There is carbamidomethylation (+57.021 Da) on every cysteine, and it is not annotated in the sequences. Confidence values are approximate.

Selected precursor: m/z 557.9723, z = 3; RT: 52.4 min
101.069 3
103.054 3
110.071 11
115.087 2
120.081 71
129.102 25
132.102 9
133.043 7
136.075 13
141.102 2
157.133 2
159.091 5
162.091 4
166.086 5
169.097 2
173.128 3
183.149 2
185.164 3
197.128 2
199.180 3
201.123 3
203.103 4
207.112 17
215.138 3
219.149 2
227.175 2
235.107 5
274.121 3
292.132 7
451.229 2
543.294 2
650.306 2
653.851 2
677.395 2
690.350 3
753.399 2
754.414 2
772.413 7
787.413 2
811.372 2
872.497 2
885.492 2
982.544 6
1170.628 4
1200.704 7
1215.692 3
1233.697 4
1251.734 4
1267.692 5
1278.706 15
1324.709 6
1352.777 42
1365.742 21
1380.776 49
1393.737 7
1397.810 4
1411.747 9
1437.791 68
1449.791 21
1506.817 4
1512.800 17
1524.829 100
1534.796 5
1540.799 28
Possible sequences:
* FSGERLPIGRGPLCL: 99%
Modifications: only the fixed ones
Formula: C74H122N22O20S
Theoretical neutral mass: 1670.8926 Da
Mass error: +1.4 ppm
Matched intensity: 67%
Bond coverage: 11 of 14
Taxon: Mus musculus
Stretches of unproven order: R5-L6, G9-G11
Ion assignments:
120.081: F immonium
132.102: y_1
133.043: C(cam) immonium
207.112: a_2
235.107: b_2
274.121: b_3-H2O
292.132: b_3
690.350: b_6
754.414: y_14-NH3(2+)
772.413: y_7
787.413: b_7
885.492: y_8
982.544: y_9
1170.628: b_11
1251.734: y_11
1267.692: b_12
1352.777: a_13
1380.776: b_13
1437.791: y_13
1506.817: y_14-H2O
1512.800: a_14
1524.829: y_14
1540.799: b_14

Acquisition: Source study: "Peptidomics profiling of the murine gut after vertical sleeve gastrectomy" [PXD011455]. Biological source: Mus musculus. The sample: extract: 80% acetonitrile supernatant, HLB solid phase extraction, reduced and alkylated peptides. Protease treatment was omitted before the peptides were measured. Acquisition instrument: Q Exactive.